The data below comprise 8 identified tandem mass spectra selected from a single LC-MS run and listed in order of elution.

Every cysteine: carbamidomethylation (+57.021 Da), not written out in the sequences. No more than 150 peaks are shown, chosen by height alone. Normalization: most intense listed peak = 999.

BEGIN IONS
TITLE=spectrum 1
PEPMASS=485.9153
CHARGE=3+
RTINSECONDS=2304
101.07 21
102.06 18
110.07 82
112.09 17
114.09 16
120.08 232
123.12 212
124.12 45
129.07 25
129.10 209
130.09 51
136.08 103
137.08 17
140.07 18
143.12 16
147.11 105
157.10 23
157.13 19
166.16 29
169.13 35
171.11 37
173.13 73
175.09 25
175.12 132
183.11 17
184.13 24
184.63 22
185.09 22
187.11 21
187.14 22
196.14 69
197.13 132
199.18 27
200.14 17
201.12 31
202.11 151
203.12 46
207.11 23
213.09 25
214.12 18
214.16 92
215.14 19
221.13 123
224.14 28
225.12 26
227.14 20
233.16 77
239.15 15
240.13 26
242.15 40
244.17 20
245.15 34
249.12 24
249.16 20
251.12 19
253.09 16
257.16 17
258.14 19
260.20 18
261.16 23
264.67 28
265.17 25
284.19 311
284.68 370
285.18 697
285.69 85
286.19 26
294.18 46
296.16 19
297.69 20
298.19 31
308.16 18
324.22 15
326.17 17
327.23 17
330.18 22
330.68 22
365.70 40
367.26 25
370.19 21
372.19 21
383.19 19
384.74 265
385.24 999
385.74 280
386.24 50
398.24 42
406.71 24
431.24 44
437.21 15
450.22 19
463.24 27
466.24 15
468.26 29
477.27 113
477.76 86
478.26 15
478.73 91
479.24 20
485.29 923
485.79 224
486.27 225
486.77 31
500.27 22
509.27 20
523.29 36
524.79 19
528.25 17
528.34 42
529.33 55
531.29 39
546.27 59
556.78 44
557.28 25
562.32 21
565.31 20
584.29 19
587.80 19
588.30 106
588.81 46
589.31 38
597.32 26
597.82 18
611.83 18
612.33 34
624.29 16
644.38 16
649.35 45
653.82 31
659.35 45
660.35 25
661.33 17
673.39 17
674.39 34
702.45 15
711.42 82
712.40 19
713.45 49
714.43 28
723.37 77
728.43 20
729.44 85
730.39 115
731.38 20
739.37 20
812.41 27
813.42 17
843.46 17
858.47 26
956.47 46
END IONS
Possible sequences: {"ETIGVGSYSVCKR": "90%"}
Monoisotopic mass: 1454.7188 Da | Observed mass: 1454.724 Da
Marked peaks: 102.06: a1, 112.09: imm R-NH3, 136.08: imm Y, 137.08: imm Y isotope, 175.12: y1, 213.09: b2-H2O, 326.17: b3-H2O, 383.19: b4-H2O, 406.71: y6^2+, 450.22: y7^2+, 463.24: y3, 478.73: y8^2+, 500.27: b5, 556.78: y10^2+, 557.28: y10^2+ isotope, 562.32: y4, 649.35: y5, 812.41: y6, 813.42: y6 isotope, 956.47: y8

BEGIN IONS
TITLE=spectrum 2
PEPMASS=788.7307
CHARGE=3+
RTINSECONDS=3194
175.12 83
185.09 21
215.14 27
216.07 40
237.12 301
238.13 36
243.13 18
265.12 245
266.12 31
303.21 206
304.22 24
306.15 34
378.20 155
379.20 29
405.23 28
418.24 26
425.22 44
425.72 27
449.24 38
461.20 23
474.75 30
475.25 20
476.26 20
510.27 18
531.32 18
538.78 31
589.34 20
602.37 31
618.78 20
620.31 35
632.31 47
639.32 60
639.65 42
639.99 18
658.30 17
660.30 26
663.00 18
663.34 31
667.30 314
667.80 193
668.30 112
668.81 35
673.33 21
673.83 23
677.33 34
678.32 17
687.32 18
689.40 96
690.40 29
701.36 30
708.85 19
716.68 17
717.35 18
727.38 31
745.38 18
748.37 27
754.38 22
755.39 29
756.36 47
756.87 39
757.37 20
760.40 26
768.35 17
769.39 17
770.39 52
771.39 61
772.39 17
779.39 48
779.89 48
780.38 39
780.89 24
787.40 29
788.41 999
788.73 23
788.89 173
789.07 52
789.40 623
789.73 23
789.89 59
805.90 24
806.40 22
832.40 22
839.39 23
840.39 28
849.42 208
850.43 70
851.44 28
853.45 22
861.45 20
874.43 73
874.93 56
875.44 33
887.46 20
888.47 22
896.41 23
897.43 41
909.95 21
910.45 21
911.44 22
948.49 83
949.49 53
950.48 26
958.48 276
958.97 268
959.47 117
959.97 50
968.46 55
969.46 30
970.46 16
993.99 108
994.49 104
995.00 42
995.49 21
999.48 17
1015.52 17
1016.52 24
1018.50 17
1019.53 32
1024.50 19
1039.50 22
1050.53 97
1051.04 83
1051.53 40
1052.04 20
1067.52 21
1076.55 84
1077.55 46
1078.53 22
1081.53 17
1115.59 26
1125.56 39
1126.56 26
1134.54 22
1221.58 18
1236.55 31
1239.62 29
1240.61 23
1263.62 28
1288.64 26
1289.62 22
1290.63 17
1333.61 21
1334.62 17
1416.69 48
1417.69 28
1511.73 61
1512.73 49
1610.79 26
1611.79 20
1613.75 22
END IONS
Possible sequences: {"TYLAPAHVGSGAYGAVCSAIDKR": "99%"}
Monoisotopic mass: 2363.1692 Da | Observed mass: 2363.170 Da
Marked peaks: 175.12: y1, 237.12: a2, 238.13: a2 isotope, 265.12: b2, 266.12: b2 isotope, 303.21: y2, 304.22: y2 isotope, 306.15: internal PAH, 378.20: b3, 379.20: b3 isotope, 405.23: internal PAHV, 418.24: y3, 425.22: y7^2+, 425.72: y7^2+ isotope, 449.24: b4, 474.75: y8^2+, 475.25: y8^2+ isotope, 510.27: y9^2+, 531.32: y4, 538.78: y10^2+, 620.31: y11^2+, 663.00: y20^3+, 673.33: b14^2+, 673.83: b14^2+ isotope, 689.40: y6, 690.40: y6 isotope, 708.85: b15^2+, 754.38: b7, 756.36: y15^2+, 756.87: y15^2+ isotope, 757.37: y15^2+ 2nd isotope, 788.73: prec^3+, 789.07: prec^3+ isotope, 805.90: y16^2+, 806.40: y16^2+ isotope, 832.40: y7-NH3, 849.42: y7, 850.43: y7 isotope, 851.44: y7 2nd isotope, 853.45: b8, 874.43: y17^2+, 874.93: y17^2+ isotope, 875.44: y17^2+ 2nd isotope, 909.95: y18^2+, 910.45: y18^2+ isotope, 948.49: y8, 949.49: y8 isotope, 958.48: y19^2+, 958.97: y19^2+ isotope, 959.47: y19^2+ 2nd isotope, 959.97: y19^2+ 3rd isotope, 993.99: y20^2+, 994.49: y20^2+ isotope, 995.00: y20^2+ 2nd isotope, 1019.53: y9, 1050.53: y21^2+, 1051.04: y21^2+ isotope, 1051.53: y21^2+ 2nd isotope, 1052.04: y21^2+ 3rd isotope, 1076.55: y10, 1077.55: y10 isotope, 1125.56: b12, 1126.56: b12 isotope, 1239.62: y11, 1288.64: b13, 1416.69: b15, 1417.69: b15 isotope, 1511.73: y15, 1512.73: y15 isotope, 1610.79: y16, 1611.79: y16 isotope

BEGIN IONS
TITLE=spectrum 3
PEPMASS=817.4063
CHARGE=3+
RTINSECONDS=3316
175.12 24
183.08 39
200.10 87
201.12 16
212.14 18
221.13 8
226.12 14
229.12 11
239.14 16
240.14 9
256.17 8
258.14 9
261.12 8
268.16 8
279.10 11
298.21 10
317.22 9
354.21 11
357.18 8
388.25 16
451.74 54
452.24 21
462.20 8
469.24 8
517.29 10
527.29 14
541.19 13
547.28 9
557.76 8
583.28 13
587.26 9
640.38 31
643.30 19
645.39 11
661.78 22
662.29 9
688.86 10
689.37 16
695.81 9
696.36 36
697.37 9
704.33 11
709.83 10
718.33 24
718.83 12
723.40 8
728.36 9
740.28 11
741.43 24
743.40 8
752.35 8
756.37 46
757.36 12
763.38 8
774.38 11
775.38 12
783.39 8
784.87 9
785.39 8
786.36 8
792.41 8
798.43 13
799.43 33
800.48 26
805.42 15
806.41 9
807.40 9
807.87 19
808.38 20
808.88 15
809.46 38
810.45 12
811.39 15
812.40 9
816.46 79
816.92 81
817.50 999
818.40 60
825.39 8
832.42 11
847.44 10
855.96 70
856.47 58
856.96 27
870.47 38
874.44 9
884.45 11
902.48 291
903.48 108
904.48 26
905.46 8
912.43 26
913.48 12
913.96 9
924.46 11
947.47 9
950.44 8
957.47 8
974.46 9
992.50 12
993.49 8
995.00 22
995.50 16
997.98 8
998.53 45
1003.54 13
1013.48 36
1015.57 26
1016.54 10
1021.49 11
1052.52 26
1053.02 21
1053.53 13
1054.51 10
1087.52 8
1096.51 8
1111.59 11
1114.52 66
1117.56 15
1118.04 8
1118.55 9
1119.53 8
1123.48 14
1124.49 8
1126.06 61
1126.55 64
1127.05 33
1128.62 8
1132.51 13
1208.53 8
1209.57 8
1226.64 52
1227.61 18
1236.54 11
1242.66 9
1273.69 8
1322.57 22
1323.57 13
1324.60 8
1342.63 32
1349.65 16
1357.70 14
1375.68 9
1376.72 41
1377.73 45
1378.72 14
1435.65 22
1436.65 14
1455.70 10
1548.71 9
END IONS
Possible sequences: {"AQFDYDPQKDNLIPCKEAGLK": "99%"}
Monoisotopic mass: 2449.1948 Da | Observed mass: 2449.197 Da
Marked peaks: 183.08: b2-NH3, 200.10: b2, 226.12: internal PQ, 240.14: internal KE-H2O, 258.14: internal KE, 279.10: internal DY, 317.22: y3, 354.21: internal PQK, 388.25: y4, 451.74: y8^2+, 452.24: y8^2+ isotope, 462.20: b4, 469.24: internal DPQK, 517.29: y5, 541.19: internal FDYD, 583.28: internal PQKDN, 645.39: y6, 661.78: b11^2+, 662.29: b11^2+ isotope, 696.36: internal PQKDNL, 697.37: internal PQKDNL isotope, 709.83: b12-NH3^2+, 718.33: b12^2+, 718.83: b12^2+ isotope, 740.28: b6, 743.40: y13^2+, 798.43: y14-H2O^2+, 805.42: y7, 811.39: prec-H2O^3+, 847.44: y15-NH3^2+, 855.96: y15^2+, 856.47: y15^2+ isotope, 884.45: y8-H2O, 902.48: y8, 903.48: y8 isotope, 904.48: y8 2nd isotope, 913.48: y16^2+, 995.00: y17^2+, 995.50: y17^2+ isotope, 998.53: y9-NH3, 1015.57: y9, 1052.52: y18^2+, 1053.02: y18^2+ isotope, 1053.53: y18^2+ 2nd isotope, 1087.52: b19-NH3^2+, 1117.56: y19-NH3^2+, 1126.06: y19^2+, 1126.55: y19^2+ isotope, 1128.62: y10, 1208.53: b10, 1322.57: b11, 1323.57: b11 isotope, 1357.70: y12, 1435.65: b12, 1436.65: b12 isotope, 1548.71: b13

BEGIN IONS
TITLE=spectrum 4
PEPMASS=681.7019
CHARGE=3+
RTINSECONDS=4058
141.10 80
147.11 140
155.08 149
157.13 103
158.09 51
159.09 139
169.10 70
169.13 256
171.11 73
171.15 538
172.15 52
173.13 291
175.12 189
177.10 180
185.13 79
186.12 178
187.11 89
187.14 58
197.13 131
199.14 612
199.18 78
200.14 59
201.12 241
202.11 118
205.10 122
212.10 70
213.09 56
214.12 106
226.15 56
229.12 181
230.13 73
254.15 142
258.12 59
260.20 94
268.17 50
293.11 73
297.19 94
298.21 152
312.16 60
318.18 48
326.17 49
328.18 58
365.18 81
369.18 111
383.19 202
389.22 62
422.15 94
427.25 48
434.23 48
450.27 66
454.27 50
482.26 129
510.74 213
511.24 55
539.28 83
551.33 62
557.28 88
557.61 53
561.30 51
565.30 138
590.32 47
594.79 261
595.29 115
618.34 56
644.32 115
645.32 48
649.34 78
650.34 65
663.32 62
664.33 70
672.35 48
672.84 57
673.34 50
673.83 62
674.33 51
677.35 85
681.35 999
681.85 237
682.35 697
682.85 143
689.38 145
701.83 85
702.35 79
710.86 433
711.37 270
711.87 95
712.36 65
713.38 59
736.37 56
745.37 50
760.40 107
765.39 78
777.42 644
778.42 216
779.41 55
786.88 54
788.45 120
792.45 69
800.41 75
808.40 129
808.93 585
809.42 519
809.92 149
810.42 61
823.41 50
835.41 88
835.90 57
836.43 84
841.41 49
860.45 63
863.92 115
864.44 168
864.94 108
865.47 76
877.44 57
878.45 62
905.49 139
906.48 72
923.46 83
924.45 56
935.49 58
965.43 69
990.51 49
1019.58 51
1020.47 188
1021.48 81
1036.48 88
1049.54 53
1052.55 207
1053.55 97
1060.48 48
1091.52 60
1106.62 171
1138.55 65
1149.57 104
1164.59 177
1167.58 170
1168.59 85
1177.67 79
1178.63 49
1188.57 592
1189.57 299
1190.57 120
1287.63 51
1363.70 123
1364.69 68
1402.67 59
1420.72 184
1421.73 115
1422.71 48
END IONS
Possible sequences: {"VVVEPVGPVDFQPETFRK": "99%"}
Monoisotopic mass: 2042.0837 Da | Observed mass: 2042.084 Da
Marked peaks: 147.11: y1, 171.15: a2, 172.15: a2 isotope, 199.14: b2, 254.15: internal PVG, 298.21: b3, 312.16: internal PVD, 326.17: internal VEP, 328.18: internal VVE, 369.18: internal GPVD, 383.19: internal EPVG, 389.22: y6^2+, 427.25: b4, 450.27: internal PVGPV, 551.33: y4, 565.30: internal PVGPVD, 702.35: y12-NH3^2+, 710.86: y12^2+, 711.37: y12^2+ isotope, 711.87: y12^2+ 2nd isotope, 712.36: y12^2+ 3rd isotope, 760.40: y13^2+, 777.42: y6, 778.42: y6 isotope, 800.41: y14-NH3^2+, 808.93: y14^2+, 809.42: y14^2+ isotope, 809.92: y14^2+ 2nd isotope, 810.42: y14^2+ 3rd isotope, 864.44: y15-H2O^2+, 864.94: y15-H2O^2+ isotope, 905.49: y7, 1052.55: y8, 1053.55: y8 isotope, 1149.57: y9-H2O, 1167.58: y9, 1168.59: y9 isotope, 1363.70: y11, 1364.69: y11 isotope, 1420.72: y12, 1421.73: y12 isotope

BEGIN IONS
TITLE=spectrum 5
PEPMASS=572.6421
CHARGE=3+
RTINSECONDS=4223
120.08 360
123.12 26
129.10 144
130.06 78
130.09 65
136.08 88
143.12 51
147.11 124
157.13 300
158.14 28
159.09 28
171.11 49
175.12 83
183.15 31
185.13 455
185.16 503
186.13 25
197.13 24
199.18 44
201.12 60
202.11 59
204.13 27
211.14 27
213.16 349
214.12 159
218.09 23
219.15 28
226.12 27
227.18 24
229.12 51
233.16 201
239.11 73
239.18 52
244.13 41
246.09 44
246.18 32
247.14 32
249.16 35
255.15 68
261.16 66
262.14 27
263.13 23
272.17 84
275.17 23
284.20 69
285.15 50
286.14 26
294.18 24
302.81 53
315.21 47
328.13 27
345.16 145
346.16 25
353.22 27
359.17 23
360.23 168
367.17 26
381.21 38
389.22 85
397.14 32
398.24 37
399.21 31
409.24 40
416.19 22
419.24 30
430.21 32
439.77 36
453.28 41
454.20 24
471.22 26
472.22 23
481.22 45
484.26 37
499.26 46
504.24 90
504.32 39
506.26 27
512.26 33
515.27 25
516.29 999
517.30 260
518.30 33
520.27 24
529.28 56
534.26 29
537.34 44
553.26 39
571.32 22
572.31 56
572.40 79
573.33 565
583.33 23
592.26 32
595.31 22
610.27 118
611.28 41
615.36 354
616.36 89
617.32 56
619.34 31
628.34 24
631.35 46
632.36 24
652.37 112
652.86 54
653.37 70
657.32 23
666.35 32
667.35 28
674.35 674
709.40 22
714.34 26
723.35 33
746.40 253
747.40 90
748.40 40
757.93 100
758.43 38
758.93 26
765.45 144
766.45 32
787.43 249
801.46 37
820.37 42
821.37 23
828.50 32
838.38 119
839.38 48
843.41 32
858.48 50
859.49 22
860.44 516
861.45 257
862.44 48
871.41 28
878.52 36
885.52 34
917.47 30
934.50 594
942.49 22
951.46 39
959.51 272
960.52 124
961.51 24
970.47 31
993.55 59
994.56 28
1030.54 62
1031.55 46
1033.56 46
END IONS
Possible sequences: {"HTQWGLDLLDKYVK": "90%"}
Monoisotopic mass: 1714.9043 Da | Observed mass: 1714.904 Da
Marked peaks: 129.10: y1-H2O, 130.09: y1-NH3, 136.08: imm Y, 147.11: y1, 159.09: imm W, 239.11: b2, 246.18: y2, 367.17: b3, 409.24: y3, 439.77: y7^2+, 537.34: y4, 553.26: b4, 592.26: b5-H2O, 610.27: b5, 611.28: b5 isotope, 652.37: y5, 653.37: y5 isotope, 723.35: b6, 765.45: y6, 766.45: y6 isotope, 820.37: b7-H2O, 821.37: b7-H2O isotope, 838.38: b7, 839.38: b7 isotope, 878.52: y7, 951.46: b8, 993.55: y8, 994.56: y8 isotope

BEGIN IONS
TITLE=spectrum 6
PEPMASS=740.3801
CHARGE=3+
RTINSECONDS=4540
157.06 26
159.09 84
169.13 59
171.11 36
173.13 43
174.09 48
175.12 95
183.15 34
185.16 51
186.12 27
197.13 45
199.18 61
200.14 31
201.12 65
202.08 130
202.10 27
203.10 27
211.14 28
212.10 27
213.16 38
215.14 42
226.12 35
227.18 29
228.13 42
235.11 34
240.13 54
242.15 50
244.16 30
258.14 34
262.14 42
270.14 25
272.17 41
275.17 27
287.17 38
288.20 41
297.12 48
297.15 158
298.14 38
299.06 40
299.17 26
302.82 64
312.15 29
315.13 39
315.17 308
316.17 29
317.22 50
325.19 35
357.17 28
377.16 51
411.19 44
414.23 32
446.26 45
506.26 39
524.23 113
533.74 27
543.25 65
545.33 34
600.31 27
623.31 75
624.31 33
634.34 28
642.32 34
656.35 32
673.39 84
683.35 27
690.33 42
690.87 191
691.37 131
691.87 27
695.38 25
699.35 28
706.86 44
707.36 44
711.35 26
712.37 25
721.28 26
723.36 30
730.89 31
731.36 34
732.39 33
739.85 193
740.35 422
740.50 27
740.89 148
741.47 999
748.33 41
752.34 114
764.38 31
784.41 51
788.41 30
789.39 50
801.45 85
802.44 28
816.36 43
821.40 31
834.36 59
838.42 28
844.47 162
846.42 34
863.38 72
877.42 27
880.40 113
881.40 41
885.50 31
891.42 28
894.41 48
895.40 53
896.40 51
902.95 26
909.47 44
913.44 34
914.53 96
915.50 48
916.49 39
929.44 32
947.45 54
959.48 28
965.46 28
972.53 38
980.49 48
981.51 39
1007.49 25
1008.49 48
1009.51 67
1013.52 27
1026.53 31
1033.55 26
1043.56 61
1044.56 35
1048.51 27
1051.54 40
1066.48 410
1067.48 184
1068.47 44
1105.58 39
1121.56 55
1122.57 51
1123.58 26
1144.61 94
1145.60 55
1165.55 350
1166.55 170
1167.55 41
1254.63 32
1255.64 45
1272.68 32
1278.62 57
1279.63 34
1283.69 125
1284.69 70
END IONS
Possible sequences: {"EKDTSCLLQTELQQVEGLK": "99%"}
Monoisotopic mass: 2218.1151 Da | Observed mass: 2218.118 Da
Marked peaks: 240.13: b2-H2O, 258.14: b2, 317.22: y3, 446.26: y4, 545.33: y5, 656.35: y6-NH3, 673.39: y6, 721.28: b6, 784.41: y7-NH3, 801.45: y7, 816.36: b7-H2O, 834.36: b7, 914.53: y8, 929.44: b8-H2O, 947.45: b8, 981.51: y17^2+, 1026.53: y9-NH3, 1043.56: y9, 1044.56: y9 isotope, 1144.61: y10, 1255.64: y11-NH3, 1272.68: y11
Looks chimeric with: NSIVWQEVFDDK, 2+, precursor 740.36. Ions: 202.08: b2, 262.14: y2, 315.17: b3, 377.16: y3, 414.23: b4, 524.23: y4, 600.31: b5, 623.31: y5, 752.34: y6, 880.40: y7, 1066.48: y8, 1165.55: y9

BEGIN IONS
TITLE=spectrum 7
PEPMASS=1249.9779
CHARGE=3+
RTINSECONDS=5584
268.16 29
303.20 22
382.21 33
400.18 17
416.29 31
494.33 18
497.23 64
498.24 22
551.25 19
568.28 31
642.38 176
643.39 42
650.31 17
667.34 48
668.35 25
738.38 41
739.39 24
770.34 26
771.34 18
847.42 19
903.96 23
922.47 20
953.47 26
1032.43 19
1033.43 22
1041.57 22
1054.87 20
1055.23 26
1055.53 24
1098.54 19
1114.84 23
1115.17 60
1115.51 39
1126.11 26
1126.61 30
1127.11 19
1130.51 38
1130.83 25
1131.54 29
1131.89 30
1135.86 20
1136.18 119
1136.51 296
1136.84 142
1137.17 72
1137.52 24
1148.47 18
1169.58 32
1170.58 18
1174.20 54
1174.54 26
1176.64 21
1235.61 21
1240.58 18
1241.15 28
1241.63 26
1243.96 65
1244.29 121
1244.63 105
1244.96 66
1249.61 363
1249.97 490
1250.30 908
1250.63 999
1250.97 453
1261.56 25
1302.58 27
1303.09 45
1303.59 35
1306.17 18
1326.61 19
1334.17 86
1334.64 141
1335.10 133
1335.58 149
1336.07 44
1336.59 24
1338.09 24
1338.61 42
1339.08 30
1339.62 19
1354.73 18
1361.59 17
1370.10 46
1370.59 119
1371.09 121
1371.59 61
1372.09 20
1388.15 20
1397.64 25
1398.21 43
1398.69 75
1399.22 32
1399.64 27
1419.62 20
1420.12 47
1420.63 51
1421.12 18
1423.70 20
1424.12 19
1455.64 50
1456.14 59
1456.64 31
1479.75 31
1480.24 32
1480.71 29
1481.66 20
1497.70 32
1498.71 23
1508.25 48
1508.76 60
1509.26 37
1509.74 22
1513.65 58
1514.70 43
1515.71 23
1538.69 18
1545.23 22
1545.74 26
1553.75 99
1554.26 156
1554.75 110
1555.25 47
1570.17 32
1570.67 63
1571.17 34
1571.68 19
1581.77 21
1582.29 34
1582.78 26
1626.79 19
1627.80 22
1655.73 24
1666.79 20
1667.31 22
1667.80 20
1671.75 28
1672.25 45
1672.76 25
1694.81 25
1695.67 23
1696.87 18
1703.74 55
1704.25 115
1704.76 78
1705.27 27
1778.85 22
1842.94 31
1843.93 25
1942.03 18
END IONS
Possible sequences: {"ELLTEFGYKGEETPVIVGSALCALEQRDPELGVK": "90%"}
Monoisotopic mass: 3746.9077 Da | Observed mass: 3746.912 Da
Marked peaks: 303.20: y3, 416.29: y4, 642.38: y6, 643.39: y6 isotope, 847.42: b15^2+, 903.96: b16^2+, 953.47: b8, 1041.57: y9, 1126.11: y21^2+, 1126.61: y21^2+ isotope, 1127.11: y21^2+ 2nd isotope, 1176.64: y22^2+, 1241.15: y23^2+, 1243.96: prec-H2O^3+, 1244.29: prec-H2O^3+ isotope, 1244.63: prec-H2O^3+ 2nd isotope, 1244.96: prec-H2O^3+ 3rd isotope, 1249.97: prec^3+, 1250.30: prec^3+ isotope, 1250.63: prec^3+ 2nd isotope, 1250.97: prec^3+ 3rd isotope, 1334.17: y25^2+, 1354.73: y12, 1398.21: y26^2+, 1479.75: y27^2+, 1480.24: y27^2+ isotope, 1480.71: b13-NH3, 1497.70: b13, 1508.25: y28^2+, 1508.76: y28^2+ isotope, 1509.26: y28^2+ 2nd isotope, 1553.75: b28^2+, 1554.26: b28^2+ isotope, 1554.75: b28^2+ 2nd isotope, 1555.25: b28^2+ 3rd isotope, 1666.79: b30^2+, 1696.87: y31^2+, 1842.94: y17, 1843.93: y17 isotope, 1942.03: y18

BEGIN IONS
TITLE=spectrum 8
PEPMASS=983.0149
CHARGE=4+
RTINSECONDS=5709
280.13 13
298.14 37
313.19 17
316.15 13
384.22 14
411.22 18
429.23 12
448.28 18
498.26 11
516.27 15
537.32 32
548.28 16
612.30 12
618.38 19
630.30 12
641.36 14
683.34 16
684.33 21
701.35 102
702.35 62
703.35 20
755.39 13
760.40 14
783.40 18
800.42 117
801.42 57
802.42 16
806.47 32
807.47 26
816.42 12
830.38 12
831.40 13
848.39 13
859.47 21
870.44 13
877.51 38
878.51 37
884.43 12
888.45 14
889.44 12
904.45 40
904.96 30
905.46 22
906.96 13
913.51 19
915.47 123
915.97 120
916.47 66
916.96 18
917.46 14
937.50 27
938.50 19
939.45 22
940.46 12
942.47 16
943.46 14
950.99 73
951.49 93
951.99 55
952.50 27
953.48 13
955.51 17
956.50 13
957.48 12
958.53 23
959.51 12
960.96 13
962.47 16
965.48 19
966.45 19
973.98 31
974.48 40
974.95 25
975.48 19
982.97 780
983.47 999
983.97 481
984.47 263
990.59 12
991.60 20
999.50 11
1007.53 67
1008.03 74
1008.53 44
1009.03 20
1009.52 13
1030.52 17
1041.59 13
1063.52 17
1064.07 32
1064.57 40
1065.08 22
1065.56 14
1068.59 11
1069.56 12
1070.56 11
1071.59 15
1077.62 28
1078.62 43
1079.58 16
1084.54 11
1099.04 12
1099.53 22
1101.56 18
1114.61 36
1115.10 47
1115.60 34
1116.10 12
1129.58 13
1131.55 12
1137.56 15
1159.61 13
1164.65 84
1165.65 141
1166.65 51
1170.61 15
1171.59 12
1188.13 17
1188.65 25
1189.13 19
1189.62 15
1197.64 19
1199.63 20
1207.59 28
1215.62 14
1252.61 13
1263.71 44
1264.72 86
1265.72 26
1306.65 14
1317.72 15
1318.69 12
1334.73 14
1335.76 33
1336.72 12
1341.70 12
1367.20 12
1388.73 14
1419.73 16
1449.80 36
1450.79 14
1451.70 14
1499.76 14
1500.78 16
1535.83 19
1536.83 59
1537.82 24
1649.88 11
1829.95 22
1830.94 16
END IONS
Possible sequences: {"AAVAASGLNTVLEGDGQFTLLAPTNEAFEKIPAETLNR": "90%"}
Monoisotopic mass: 3928.0218 Da | Observed mass: 3928.030 Da
Marked peaks: 280.13: internal PAE-H2O, 298.14: internal PAE, 313.19: b4, 384.22: b5, 411.22: internal IPAE, 641.36: b8, 755.39: b9, 783.40: y7-NH3, 800.42: y7, 801.42: y7 isotope, 802.42: y7 2nd isotope, 816.42: y14^2+, 906.96: y16-NH3^2+, 913.51: y8, 915.47: y16^2+, 915.97: y16^2+ isotope, 916.47: y16^2+ 2nd isotope, 937.50: b11-H2O, 938.50: b11-H2O isotope, 942.47: y17-NH3^2+, 950.99: y17^2+, 951.49: y17^2+ isotope, 951.99: y17^2+ 2nd isotope, 952.50: y17^2+ 3rd isotope, 955.51: b11, 1007.53: y18^2+, 1008.03: y18^2+ isotope, 1008.53: y18^2+ 2nd isotope, 1009.03: y18^2+ 3rd isotope, 1041.59: y9, 1064.07: y19^2+, 1064.57: y19^2+ isotope, 1065.08: y19^2+ 2nd isotope, 1068.59: b12, 1114.61: y20^2+, 1115.10: y20^2+ isotope, 1115.60: y20^2+ 2nd isotope, 1116.10: y20^2+ 3rd isotope, 1188.13: y21^2+, 1197.64: b13, 1317.72: y11, 1388.73: y12, 1499.76: y13-H2O, 1500.78: y13-NH3, 1829.95: y16, 1830.94: y16 isotope

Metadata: Taxon: Mus musculus. The study asks whether glycolipid- and galectin-driven (GL-Lect) endocytosis operates in mouse intestinal enterocytes. Galectins in jejunum enterocyte lysates were enriched with lactose beads and identified by MS. His-tagged galectin-3 bound to jejunum (versus PBS alone) was pulled down with Ni-NTA to identify its binding partners. Jejunum enterocyte lysates (Triton X-100/NP40); lactose-agarose pull-down with on-bead trypsin/LysC digestion, or Gal3-His Ni-NTA pull-down, SDS-PAGE band, in-gel digestion, StageTip desalting; nanoLC-MS/MS on Q Exactive HF-X or Orbitrap Fusion. Sample details: strain: C57BL/6; material: jejunum enterocytes. Cleaved with trypsin. Fragmented using HCD.